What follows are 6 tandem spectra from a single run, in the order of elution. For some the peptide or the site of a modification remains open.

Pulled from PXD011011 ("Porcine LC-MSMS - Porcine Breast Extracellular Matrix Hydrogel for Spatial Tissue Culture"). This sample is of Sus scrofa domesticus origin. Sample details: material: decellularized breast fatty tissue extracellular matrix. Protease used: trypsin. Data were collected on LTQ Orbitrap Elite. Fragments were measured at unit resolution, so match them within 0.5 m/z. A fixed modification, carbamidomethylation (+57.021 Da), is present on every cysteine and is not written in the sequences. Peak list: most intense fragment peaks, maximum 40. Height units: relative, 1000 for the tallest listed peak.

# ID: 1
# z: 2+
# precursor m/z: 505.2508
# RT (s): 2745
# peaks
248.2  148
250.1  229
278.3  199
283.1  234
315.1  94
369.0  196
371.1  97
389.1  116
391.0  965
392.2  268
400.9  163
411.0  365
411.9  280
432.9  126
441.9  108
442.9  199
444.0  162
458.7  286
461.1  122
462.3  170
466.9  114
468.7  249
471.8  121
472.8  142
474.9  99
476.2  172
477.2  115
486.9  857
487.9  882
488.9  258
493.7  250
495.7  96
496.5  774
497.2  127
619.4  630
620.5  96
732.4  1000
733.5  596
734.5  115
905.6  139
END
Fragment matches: -
Peptide candidates: no reliable match
Measured neutral mass: 1008.487 Da

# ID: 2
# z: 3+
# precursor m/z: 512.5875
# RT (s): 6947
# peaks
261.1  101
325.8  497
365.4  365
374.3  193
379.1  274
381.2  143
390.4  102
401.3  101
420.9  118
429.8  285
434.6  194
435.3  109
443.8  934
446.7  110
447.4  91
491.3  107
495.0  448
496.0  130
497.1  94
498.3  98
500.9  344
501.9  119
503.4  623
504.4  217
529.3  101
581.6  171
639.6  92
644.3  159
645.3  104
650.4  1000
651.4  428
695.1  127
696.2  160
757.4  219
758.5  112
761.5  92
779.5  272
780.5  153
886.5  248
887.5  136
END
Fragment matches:
* 650.4 = y5
* 443.8 = b7 2+
* 503.4 = y4
* 325.8 = y5 2+
* 651.4 = y5 isotope
* 779.5 = y6
* 886.5 = b7
* 757.4 = b6
* 374.3 = y3
* 644.3 = b5
* 780.5 = y6 isotope
* 887.5 = b7 isotope
* 758.5 = b6 isotope
* 446.7 = y7 2+
* 390.4 = y6 2+
* 529.3 = b4
* 261.1 = y2
* 761.5 = y6-H2O
Peptide candidates:
1. ADRWDLEFEINK | 0.99
Cleavages seen: 7 of 11
Measured neutral mass: 1534.741 Da
Order taken from the database: A1-W4, N11-K12

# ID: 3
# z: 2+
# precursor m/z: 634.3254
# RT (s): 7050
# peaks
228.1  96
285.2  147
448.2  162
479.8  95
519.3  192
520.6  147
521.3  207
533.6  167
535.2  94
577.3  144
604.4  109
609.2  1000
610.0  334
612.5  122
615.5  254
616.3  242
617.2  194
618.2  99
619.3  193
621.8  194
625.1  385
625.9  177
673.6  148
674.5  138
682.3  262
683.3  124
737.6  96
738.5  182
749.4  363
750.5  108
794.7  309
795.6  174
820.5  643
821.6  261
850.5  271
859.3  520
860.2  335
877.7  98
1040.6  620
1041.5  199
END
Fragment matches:
* 820.5 = y7
* 1040.6 = y9
* 625.1 = p-H2O 2+
* 749.4 = y6
* 821.6 = y7 isotope
* 521.3 = y4
* 1041.5 = y9 isotope
* 619.3 = y5-NH3
* 519.3 = b5
* 448.2 = b4
* 285.2 = b3
* 577.3 = y10 2+
* 604.4 = a6
* 750.5 = y6 isotope
* 228.1 = b2
Peptide candidates:
1. NLGYALDFAQR | 0.99
Cleavages seen: 6 of 10
Measured neutral mass: 1266.636 Da
Order taken from the database: L6-D7, F8-R11

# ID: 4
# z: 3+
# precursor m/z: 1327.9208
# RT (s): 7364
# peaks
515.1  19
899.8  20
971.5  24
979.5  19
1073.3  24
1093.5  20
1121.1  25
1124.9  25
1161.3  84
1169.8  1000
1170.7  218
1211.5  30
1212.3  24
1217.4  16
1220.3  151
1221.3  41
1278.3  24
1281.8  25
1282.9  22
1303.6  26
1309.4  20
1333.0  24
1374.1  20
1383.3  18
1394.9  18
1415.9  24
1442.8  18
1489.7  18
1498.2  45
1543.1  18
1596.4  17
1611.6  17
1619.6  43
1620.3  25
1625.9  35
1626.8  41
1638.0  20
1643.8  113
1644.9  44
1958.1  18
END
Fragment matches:
* 1169.8 = y22 2+
* 1220.3 = y23 2+
* 1643.8 = b14
* 1498.2 = y28 2+
* 1644.9 = b14 isotope
* 1619.6 = y30 2+
* 1626.8 = b14-NH3
* 1281.8 = y13
* 1121.1 = y21 2+
* 1282.9 = y13 isotope
* 899.8 = y17 2+
* 1638.0 = y16
* 1958.1 = y18
Peptide candidates:
1. IQCQDVLECADPITPPGECCPVCPHTTGGGNTNIGR selected as M+1 | 0.90
Cleavages seen: 9 of 35
Measured neutral mass: 3980.741 Da (M+1 peak)
Order taken from the database: I1-V6, L7-E8, C9-I13, P16-E18, P21-C23, P24-R36

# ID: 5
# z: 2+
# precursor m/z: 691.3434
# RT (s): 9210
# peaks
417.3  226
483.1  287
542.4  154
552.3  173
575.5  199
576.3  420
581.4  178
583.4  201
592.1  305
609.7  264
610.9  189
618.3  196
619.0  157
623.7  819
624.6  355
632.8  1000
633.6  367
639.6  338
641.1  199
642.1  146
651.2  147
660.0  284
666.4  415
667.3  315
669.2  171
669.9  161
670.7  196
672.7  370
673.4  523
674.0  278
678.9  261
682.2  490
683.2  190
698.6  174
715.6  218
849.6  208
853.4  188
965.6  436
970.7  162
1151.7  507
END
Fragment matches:
* 1151.7 = b10
* 682.2 = p-H2O 2+
* 965.6 = b8
* 666.4 = b5-H2O
* 417.3 = y4
* 583.4 = b4
* 698.6 = y7
Peptide candidates:
1. FFCQTPAIADIV | 0.75
Measured neutral mass: 1380.672 Da

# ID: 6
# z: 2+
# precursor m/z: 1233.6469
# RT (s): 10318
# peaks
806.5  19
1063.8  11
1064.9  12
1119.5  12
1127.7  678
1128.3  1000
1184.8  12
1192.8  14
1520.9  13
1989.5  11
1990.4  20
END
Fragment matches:
* 1127.7 = y20 2+
* 806.5 = y7
* 1192.8 = y10
* 1063.8 = y9
Peptide candidates:
1. VLPPAPEELSLQEWASVTCLVK | 0.60
Measured neutral mass: 2465.279 Da